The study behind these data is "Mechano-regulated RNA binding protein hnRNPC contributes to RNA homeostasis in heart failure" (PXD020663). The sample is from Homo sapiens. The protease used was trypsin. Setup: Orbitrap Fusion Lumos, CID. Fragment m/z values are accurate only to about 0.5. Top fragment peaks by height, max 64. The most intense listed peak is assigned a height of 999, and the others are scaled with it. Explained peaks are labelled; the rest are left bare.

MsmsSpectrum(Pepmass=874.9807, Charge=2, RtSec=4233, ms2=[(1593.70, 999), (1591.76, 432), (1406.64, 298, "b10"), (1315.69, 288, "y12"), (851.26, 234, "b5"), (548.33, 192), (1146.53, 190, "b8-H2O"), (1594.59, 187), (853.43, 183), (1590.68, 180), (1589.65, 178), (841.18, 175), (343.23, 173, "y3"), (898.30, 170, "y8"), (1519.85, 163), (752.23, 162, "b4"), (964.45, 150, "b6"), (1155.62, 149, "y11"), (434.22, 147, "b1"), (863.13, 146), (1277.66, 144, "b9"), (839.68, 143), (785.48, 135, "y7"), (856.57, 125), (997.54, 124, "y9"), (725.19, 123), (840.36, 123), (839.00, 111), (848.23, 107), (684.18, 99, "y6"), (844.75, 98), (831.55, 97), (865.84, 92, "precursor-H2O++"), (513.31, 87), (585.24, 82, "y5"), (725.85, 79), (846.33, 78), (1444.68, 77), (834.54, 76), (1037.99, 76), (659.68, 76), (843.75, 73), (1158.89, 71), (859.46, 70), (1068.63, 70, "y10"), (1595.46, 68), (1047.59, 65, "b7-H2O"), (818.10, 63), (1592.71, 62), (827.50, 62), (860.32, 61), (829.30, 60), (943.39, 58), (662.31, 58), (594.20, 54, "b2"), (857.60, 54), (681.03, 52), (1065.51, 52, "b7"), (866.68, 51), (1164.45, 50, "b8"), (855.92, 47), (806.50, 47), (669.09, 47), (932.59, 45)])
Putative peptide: (+304.21)-EC(+57.02)SAVLTVLEPAR
Match probability: 99%
Modified residues: a TMTpro tag on the N-terminus and carbamidomethylation on C2; Elemental formula: C69[13C]7H130N18[15N]2O24S; Precursor error: +0.3 ppm; Explained intensity: 35%; Precursor neutral mass: 1747.947 Da; Order not shown by the fragments: P11-R13